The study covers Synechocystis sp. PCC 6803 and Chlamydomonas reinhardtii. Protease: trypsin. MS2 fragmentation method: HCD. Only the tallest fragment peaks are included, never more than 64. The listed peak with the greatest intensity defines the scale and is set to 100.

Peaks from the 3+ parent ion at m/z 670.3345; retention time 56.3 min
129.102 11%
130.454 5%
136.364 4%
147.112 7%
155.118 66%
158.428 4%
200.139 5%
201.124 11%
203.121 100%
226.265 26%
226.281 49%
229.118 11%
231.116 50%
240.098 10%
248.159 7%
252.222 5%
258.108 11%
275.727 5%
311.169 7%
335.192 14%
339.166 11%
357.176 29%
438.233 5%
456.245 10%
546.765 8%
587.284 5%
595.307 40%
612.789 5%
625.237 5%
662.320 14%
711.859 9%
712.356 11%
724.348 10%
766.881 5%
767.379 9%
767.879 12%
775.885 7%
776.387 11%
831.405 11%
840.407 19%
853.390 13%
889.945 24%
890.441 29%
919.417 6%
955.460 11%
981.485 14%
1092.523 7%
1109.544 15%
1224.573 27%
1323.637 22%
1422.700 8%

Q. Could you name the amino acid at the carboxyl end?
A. Lysine, written K.

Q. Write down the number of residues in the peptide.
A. 17 amino acid residues.

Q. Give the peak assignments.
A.
ion	m/z
y1-18	129.102
y1	147.112
int(VE-28)	201.124
a2	203.121
int(VE)	229.118
b2	231.116
int(EQ-18)	240.098
y2	248.159
int(EQ)	258.108
y3	335.192
int(VEQ-18)	339.166
int(VEQ)	357.176
int(VEQV)	456.245
y9-17^2	546.765
b5	587.284
y5	595.307
y10^2	612.789
y11^2	662.320
y12^2	711.859
y12^2 iso1	712.356
y6	724.348
y13-18^2	766.881
y13-17^2	767.379
y13-17^2 iso1	767.879
y13^2	775.885
y13^2 iso1	776.387
y14-18^2	831.405
y14^2	840.407
y7	853.390
y15^2	889.945
y15^2 iso1	890.441
y16^2	955.460
y8	981.485
y9-17	1092.523
y9	1109.544
y10	1224.573
y11	1323.637
y12	1422.700

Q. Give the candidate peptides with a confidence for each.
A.
#1 VMVEQVVDQKEEPYSTK [99%]

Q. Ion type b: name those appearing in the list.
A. b2 and b5.